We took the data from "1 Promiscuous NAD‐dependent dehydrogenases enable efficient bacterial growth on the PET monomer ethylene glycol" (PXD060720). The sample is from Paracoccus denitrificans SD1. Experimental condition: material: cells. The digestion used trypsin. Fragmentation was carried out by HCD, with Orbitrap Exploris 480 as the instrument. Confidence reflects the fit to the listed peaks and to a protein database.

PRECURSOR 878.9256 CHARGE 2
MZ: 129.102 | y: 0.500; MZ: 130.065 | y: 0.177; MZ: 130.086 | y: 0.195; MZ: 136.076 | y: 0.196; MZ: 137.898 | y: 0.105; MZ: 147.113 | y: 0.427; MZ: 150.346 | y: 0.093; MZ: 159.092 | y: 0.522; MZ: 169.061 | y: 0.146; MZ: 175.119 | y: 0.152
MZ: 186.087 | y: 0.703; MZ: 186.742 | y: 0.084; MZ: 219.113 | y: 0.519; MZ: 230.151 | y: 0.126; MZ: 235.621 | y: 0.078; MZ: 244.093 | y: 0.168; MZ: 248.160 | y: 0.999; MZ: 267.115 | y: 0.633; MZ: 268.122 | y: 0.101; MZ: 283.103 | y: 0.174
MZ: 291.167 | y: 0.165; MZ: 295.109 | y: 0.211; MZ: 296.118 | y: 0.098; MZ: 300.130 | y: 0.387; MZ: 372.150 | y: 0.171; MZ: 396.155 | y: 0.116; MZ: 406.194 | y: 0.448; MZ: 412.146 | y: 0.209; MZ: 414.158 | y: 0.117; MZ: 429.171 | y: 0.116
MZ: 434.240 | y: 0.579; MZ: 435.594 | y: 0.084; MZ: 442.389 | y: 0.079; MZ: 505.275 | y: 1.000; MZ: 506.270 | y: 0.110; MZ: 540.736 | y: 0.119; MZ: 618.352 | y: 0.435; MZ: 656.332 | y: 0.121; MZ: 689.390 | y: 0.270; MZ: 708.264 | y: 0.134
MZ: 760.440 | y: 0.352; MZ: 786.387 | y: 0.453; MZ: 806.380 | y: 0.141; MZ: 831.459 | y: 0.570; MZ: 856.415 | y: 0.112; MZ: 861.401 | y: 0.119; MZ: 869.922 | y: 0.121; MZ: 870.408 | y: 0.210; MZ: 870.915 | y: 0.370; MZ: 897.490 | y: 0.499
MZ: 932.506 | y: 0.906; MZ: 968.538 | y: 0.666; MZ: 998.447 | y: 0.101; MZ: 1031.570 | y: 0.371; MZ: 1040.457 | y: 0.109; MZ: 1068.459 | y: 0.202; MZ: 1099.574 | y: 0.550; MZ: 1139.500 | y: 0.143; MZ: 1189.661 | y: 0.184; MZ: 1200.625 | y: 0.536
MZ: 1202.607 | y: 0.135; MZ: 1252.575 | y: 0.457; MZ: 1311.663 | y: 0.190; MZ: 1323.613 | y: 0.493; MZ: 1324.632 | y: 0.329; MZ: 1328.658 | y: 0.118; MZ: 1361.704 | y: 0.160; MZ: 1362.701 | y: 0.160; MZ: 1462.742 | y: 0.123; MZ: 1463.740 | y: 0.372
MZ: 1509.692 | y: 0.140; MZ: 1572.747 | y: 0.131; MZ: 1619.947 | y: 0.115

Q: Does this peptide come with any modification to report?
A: No, none to report.

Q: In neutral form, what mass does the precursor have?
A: From (m/z − 1.00728) × 2 we get 1755.837 Da.

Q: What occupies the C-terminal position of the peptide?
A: Lysine (K)

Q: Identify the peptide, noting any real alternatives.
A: GQNEQTMAHAAIAWTK (prob. 99%)

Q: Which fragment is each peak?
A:
147.113 → y1
248.160 → y2
434.240 → y3
505.275 → y4
618.352 → y5
689.390 → y6
760.440 → y7
897.490 → y8
968.538 → y9
1099.574 → y10
1200.625 → y11
1328.658 → y12
786.387 → y14²⁺
186.087 → b2
300.130 → b3
429.171 → b4
1068.459 → b10
1139.500 → b11
1252.575 → b12
1323.613 → b13
1509.692 → b14
129.102 → y1-H2O
130.086 → y1-NH3
230.151 → y2-H2O
1311.663 → y12-NH3
656.332 → y12-NH3²⁺
169.061 → b2-NH3
283.103 → b3-NH3
412.146 → b4-NH3
1040.457 → a10
869.922 → parent-H2O²⁺
870.408 → parent-NH3²⁺
244.093 → internal NE
372.150 → internal QNE
159.092 → immonium W
870.915 → parent-NH3²⁺+i

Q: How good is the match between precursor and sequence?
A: Theoretical m/z 878.9254; mass error +0.2 ppm.

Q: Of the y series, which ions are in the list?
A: y1, y2, y3, y4, y5, y6, y7, y8, y9, y10, y11, y12 and y14.